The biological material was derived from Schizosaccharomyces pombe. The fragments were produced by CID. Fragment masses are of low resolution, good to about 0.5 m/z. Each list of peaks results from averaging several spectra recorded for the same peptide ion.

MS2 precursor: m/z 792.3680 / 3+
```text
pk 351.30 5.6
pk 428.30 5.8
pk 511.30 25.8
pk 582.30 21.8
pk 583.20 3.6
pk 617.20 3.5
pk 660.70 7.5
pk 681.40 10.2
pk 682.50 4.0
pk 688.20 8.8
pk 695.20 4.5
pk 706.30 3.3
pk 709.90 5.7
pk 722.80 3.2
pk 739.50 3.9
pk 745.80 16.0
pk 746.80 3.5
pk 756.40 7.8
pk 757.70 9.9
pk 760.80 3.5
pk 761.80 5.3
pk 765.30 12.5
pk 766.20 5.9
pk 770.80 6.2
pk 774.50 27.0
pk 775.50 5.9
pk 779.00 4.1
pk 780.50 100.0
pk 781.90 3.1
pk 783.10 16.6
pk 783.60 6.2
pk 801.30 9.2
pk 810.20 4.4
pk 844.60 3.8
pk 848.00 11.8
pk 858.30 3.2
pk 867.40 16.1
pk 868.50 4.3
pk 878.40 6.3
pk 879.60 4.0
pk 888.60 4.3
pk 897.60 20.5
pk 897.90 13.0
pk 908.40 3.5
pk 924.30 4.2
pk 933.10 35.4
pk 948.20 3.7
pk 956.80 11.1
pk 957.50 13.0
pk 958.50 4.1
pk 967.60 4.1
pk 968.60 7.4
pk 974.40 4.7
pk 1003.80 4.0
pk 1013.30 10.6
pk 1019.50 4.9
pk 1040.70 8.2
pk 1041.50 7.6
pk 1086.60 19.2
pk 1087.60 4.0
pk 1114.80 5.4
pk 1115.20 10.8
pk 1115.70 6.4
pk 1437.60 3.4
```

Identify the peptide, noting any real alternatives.
LAGADPYLGVEM[Oxidation]SSTGEVAC[Carbamidomethyl]FGK
Confidence: very high
Competing matches: none found

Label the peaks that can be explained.
351.30 y3, 428.30 b5, 511.30 y4, 582.30 y5, 583.20 y5 iso1, 681.40 y6, 682.50 y6 iso1, 688.20 b7, 709.90 y13++, 745.80 b15-H2O++, 774.50 b16-H2O++, 801.30 b8, 844.60 y16++, 848.00 b17++, 858.30 b9, 867.40 y8, 868.50 y8 iso1, 897.60 b18++, 933.10 b19++, 957.50 b10, 958.50 b10 iso1, 968.60 y9, 974.40 y18++, 1013.30 b20++, 1086.60 b11 or b21++, 1115.20 b22++

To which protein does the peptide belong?
Carbamoyl phosphate synthase arginine-specific large chain, mitochondrial (arg4, O94313), residues 976 to 998.

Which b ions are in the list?
b5, b7, b8, b9, b10, b17, b18, b19, b20 and b22.